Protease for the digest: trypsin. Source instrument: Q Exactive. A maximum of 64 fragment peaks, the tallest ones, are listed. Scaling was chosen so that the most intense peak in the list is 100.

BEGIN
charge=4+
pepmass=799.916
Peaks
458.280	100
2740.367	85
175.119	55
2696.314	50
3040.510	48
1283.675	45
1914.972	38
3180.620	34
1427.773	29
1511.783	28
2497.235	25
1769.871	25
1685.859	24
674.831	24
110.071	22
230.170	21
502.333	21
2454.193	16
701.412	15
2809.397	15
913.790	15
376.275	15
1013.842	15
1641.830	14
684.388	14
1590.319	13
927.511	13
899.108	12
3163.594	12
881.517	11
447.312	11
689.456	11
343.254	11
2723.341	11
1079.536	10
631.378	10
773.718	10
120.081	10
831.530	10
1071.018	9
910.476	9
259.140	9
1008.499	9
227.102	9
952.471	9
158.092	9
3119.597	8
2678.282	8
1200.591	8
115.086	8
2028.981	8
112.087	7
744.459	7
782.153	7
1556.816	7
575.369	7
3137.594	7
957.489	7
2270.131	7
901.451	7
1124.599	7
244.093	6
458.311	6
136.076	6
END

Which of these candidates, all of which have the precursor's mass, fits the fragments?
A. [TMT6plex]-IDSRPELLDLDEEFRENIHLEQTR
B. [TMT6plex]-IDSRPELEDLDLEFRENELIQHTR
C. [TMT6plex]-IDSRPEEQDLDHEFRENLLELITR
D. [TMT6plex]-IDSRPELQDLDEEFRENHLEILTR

Option D, [TMT6plex]-IDSRPELQDLDEEFRENHLEILTR.

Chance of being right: 99%
Assigned peaks:
y1 175.119
y4 502.333
y5 631.378
y6 744.459
y7 881.517
y9 1124.599
y11 1427.773
y12 1556.816
y13 1685.859
y15++ 957.489
y16 2028.981
y18 2270.131
y22+++ 913.790
b1 343.254
b2 458.280
b4 701.412
b6 927.511
b9 1283.675
b11 1511.783
b13 1769.871
b20+++ 899.108
y1-NH3 158.092
y2-NH3 259.140
b4-NH3 684.388
b6-NH3 910.476
b20-NH3 2678.282
int(PE) 227.102
int(QD) 244.093
imm. H 110.071
imm. R-NH3 112.087
imm. F 120.081
tag ion 230.170